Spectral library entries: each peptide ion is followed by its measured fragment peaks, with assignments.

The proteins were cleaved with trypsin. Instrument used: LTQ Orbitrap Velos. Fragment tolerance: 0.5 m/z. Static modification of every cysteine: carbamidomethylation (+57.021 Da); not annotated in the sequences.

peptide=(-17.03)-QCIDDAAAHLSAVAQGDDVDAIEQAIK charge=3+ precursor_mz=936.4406
397.23 17
425.15 17
588.29 42 = y5
609.81 16
626.44 24
668.48 29 = b13^2
691.07 40
698.31 31
699.41 17
701.38 41 = y6
702.39 41
703.58 31
736.94 32 = y14^2
756.58 27
772.39 27 = y7
796.52 16 = b16^2
815.47 21
827.34 19
828.27 17
877.42 25
886.19 98
887.23 100
888.46 23
908.53 16
918.50 23
926.71 67
944.60 31
945.52 25
1043.53 27
1044.60 21
1054.57 22
1055.47 16
1056.50 15
1110.59 32 = b22^2
1159.51 18
1160.58 20
1168.45 15
1172.64 44
1173.60 37
1174.65 15
1236.45 45 = b12
1237.50 23 = b12 13C
1273.58 49 = y12
1274.73 86 = b25^2
1275.53 19
1287.60 28
1288.64 30
1289.66 20
1331.24 93 = b26^2
1332.11 45
1335.56 76 = b13
1336.53 48 = b13 13C
1388.71 26
1389.76 25
1398.62 14
1399.55 14
1401.66 17 = y13
1406.48 20 = b14
1407.57 16 = b14 13C
1445.67 78
1446.68 78
1447.73 26
1472.55 20 = y14
1674.77 14
Confidence: 0.99